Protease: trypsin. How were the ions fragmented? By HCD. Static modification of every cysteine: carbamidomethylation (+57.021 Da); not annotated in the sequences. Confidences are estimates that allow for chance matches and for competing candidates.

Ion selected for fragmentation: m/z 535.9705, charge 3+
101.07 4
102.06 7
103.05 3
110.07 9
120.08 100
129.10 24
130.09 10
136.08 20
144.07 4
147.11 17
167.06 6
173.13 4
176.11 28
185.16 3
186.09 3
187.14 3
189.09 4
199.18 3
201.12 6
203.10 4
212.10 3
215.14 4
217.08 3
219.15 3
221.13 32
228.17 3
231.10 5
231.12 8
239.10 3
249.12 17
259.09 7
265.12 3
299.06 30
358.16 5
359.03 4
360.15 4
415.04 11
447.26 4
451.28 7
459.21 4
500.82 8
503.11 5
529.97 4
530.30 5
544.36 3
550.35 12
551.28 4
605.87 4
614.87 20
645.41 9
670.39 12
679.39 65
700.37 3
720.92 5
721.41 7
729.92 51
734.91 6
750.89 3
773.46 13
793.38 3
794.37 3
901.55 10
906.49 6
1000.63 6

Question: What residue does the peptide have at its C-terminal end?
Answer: Lysine, symbol K.

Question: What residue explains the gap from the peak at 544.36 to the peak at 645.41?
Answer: The gap comes to 101.05. The residue that fits is threonine (T), residue mass 101.05.

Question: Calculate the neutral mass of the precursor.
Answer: 1604.890 Da, calculated as (m/z − 1.00728) × 3.

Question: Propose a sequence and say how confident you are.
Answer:
1. FTEEVVKQTQRIK, probability 99%

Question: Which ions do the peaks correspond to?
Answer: y1 147.11, y4 544.36, y5 645.41, y6 773.46, y7 901.55, y7^2+ 451.28, y8 1000.63, y8^2+ 500.82, y9^2+ 550.35, y10^2+ 614.87, y11^2+ 679.39, y12^2+ 729.92, b2 249.12, y1-H2O 129.10, y1-NH3 130.09, y10-H2O^2+ 605.87, y11-H2O^2+ 670.39, y12-H2O^2+ 720.92, a2 221.13, parent-H2O^3+ 529.97, parent-NH3^3+ 530.30, internal TE-CO 203.10, internal VK 228.17, internal TE 231.10, internal EE 259.09, internal EEV 358.16, internal TEEV 459.21, immonium Q 101.07, immonium E 102.06, immonium F 120.08, y12-H2O^2+ M+1 721.41

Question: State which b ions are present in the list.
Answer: b2.

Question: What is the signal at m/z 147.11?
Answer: The signal at m/z 147.11 is annotated y1: the last residue (K), charge 1+.

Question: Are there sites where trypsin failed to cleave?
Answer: 2, after K7 and R11.

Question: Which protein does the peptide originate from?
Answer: 4-trimethylaminobutyraldehyde dehydrogenase (ALDH9A1, P49189), residues 304 to 316.